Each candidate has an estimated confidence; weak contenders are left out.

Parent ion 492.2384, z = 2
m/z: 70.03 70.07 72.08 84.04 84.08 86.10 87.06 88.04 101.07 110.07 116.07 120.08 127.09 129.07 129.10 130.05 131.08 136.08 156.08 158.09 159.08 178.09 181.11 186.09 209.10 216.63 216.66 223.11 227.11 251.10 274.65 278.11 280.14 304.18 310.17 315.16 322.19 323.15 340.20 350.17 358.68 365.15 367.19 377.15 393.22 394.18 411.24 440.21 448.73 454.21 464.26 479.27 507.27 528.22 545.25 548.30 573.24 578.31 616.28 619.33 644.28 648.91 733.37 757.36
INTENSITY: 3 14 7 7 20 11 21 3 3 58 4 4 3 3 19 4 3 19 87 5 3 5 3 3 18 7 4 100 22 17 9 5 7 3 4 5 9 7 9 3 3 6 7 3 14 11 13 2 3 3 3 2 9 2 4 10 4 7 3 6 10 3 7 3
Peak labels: y1 at 156.08 | y2 at 227.11 | y3 at 340.20 | y4 at 411.24 | y5 at 548.30 | y5 2+ at 274.65 | y6 at 619.33 | y6 2+ at 310.17 | y7 at 733.37 | y7 2+ at 367.19 | y8 2+ at 448.73 | b2 at 251.10 | b3 at 365.15 | b5 at 573.24 | b6 at 644.28 | b7 at 757.36 | y2-H2O at 209.10 | y3-H2O at 322.19 | y4-H2O at 393.22 | y7-NH3 2+ at 358.68 | y8-NH3 2+ at 440.21 | a2 at 223.11 | a5 at 545.25 | a6 at 616.28 | internal NA-CO at 158.09 | internal NA at 186.09 | internal YN at 278.11 | internal AHA at 280.14 | internal NAH at 323.15 | internal NAHA at 394.18 | Imm-L/I at 86.10 | Imm-N at 87.06 | Imm-H at 110.07 | Imm-Y at 136.08
Possible peptides:
1) SYNAHAIAH (prob. 99%)
Formula: C43H62N14O13; Calculated mass: 982.4621 Da; Precursor mass error: +0.2 ppm; Explained intensity: 76%; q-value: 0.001; Protein match: Uncharacterized protein (HERILL_LOCUS5691, A0A7R8ULH2); Observed mass: 982.462 Da; Stretches of unproven order: none

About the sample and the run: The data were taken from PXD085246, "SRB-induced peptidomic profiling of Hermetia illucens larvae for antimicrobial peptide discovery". The sample material stems from Hermetia illucens. Sample details: material: whole larvae; time: fifth-instar larvae, 24 h after challenge; treatment: untreated control; extract: 8 M urea lysate, ultrafiltration filtrate (peptides). Protease treatment was omitted before the peptides were measured. The measurements used Q Exactive HF-X as the mass spectrometer and HCD for fragmentation.